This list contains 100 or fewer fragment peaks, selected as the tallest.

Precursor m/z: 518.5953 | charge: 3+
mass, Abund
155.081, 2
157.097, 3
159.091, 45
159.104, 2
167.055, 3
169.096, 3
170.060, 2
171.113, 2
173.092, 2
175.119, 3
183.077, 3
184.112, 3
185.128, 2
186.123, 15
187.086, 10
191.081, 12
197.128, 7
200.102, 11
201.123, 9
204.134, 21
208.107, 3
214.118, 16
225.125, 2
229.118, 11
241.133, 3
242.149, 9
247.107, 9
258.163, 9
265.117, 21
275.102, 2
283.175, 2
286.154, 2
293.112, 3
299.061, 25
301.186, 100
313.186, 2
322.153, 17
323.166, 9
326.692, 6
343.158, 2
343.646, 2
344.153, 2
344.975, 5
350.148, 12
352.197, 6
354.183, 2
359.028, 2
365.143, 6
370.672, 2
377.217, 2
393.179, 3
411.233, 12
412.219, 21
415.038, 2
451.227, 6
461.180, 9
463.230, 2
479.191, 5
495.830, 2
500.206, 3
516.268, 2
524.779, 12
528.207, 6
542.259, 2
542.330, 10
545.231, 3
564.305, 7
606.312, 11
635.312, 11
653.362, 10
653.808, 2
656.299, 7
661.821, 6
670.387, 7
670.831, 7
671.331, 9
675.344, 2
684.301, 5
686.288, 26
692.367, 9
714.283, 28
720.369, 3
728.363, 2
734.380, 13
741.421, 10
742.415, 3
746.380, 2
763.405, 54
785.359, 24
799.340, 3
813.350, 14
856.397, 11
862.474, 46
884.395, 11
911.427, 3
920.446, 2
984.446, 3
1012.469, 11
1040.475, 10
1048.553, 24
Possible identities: unknown

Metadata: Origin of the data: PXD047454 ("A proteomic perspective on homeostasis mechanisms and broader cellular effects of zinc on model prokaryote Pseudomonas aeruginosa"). organism=Pseudomonas aeruginosa PAO1. Sample conditions: material: cells; medium: M9 minimal medium; time: 16 h (mid-log phase). Protease: trypsin. The spectra were recorded on Q Exactive.